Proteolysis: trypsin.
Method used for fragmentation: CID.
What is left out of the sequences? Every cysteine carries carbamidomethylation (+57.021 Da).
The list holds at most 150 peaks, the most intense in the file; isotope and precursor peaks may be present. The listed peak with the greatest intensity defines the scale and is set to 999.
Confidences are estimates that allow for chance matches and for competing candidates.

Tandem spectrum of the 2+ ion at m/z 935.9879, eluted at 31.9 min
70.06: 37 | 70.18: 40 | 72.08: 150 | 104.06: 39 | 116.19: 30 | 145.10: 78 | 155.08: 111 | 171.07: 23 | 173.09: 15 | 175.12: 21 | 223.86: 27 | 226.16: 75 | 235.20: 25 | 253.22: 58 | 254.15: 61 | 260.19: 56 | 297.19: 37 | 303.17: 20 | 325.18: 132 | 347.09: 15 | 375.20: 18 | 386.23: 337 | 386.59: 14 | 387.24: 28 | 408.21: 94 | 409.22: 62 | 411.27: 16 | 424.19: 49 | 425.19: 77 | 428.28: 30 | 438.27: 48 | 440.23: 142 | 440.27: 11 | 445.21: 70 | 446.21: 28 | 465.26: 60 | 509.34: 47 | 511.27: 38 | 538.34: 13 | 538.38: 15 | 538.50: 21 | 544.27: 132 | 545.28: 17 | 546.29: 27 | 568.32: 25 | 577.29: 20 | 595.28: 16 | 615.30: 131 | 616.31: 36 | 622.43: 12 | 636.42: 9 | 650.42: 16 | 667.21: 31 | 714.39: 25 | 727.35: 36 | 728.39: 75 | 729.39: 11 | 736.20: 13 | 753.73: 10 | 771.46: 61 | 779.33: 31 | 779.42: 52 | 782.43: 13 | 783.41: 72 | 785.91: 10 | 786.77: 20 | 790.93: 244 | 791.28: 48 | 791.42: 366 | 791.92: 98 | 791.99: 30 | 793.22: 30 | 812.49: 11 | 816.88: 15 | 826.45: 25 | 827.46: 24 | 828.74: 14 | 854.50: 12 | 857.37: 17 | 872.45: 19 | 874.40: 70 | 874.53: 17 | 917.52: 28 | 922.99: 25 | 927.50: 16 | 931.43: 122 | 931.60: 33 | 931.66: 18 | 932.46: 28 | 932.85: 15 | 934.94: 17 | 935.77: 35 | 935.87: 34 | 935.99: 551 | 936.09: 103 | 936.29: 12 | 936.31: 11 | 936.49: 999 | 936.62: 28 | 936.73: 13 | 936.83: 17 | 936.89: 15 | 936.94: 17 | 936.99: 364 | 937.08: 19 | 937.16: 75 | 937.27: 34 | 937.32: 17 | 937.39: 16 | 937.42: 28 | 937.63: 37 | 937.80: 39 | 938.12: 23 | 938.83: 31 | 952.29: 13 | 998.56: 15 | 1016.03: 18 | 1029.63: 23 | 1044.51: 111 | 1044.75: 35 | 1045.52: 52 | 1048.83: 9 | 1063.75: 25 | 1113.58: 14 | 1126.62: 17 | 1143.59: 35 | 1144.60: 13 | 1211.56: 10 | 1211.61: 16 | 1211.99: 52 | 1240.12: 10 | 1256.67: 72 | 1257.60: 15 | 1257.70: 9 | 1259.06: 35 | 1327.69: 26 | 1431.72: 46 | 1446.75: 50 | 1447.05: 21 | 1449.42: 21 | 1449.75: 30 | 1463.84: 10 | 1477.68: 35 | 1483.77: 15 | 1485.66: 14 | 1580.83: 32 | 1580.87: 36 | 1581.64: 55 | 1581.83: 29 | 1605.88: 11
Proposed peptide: [Formyl]-YVPGVALVLGFSEAHQR (0.90)
Modifications: formylation on the N-terminus | Chemical formula: C86H131N23O24 | Mass error: -6.7 ppm | Intensity explained: 37% | Bond coverage: 14 of 16 | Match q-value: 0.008
Fragment annotation: 935.99 (precursor++), 791.42 (y15++ isotope), 790.93 (y15++), 72.08 (imm V), 440.23 (y3), 544.27 (b5), 325.18 (PGVA internal), 615.30 (b6), 931.43 (y8), 1044.51 (y9), 791.92 (y15++ 2nd isotope), 728.39 (b7), 1256.67 (y11), 445.21 (b4), 874.40 (y7), 438.27 (PGVAL internal), 1431.72 (b14), 511.27 (y4), 70.06 (imm P), 1580.87 (y15), 727.35 (y6), 1143.59 (y10), 446.21 (b4 isotope), 1327.69 (y12), 827.46 (b8), 175.12 (y1), 303.17 (y2), 857.37 (y7-NH3), 1126.62 (b11-H2O), 545.28 (b5 isotope), 927.50 (precursor-NH3++), 1483.77 (y14), 1144.60 (y10 isotope), 729.39 (b7 isotope)